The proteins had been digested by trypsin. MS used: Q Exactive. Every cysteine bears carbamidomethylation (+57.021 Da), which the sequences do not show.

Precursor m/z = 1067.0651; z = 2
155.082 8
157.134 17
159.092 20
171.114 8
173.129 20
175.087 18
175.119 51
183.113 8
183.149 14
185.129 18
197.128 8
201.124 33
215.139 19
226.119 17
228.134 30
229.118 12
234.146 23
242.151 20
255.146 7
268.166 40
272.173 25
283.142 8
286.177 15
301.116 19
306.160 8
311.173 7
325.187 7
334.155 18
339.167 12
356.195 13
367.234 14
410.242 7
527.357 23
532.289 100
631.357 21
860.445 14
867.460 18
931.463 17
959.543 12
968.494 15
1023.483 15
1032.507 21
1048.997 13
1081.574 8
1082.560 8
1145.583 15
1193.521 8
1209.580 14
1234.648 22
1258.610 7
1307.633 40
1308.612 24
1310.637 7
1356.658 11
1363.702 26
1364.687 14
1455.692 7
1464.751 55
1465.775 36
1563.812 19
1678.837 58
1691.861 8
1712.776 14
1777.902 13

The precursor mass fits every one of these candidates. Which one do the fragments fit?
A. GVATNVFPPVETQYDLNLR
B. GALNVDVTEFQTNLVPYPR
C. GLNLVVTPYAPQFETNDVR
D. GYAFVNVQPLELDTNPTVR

Best fit: B
Matching the b and y ions to the spectrum gives 2 for A, 13 for B, 2 for C and 1 for D.

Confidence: 0.99
Labelled peaks:
| m/z | ion |
|---|---|
| 532.289 | y4 |
| 1678.837 | y14 |
| 1464.751 | y12 |
| 175.119 | y1 |
| 1363.702 | y11 |
| 272.173 | y2 |
| 1234.648 | y10 |
| 631.357 | y5 |
| 242.151 | b3 |
| 1563.812 | y13 |
| 356.195 | b4 |
| 1777.902 | y15 |
| 339.167 | b4-NH3 |
| 959.543 | y8 |
| 255.146 | y2-NH3 |
| 1258.610 | b12-NH3 |